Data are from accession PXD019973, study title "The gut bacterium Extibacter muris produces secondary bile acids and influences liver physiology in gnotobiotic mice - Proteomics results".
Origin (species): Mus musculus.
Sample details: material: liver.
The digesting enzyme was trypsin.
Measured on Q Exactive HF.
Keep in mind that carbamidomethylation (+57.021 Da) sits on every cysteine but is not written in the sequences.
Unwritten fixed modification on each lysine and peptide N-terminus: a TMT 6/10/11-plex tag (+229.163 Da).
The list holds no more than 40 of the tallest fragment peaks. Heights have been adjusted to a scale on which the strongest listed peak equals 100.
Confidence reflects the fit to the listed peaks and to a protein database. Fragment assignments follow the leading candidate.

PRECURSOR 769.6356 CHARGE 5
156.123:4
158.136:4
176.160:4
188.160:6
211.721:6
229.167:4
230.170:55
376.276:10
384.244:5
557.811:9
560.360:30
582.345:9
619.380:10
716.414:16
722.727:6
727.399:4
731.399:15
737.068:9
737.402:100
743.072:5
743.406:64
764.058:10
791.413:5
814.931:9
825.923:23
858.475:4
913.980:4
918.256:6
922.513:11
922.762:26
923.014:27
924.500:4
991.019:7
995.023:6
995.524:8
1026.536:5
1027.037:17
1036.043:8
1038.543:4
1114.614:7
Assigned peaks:
* 376.276 = y1 +K
* 716.414 = y4 +PNE
* 619.380 = y10+++
* 1114.614 = b6
* 557.811 = b6++
* 995.023 = b12++
* 924.500 = b17+++
* 230.170 = whole tag
* 995.524 = b12++ isotope
Ranking:
* EGEKPDEKESGDKPEAQKPNEK, probability 0.60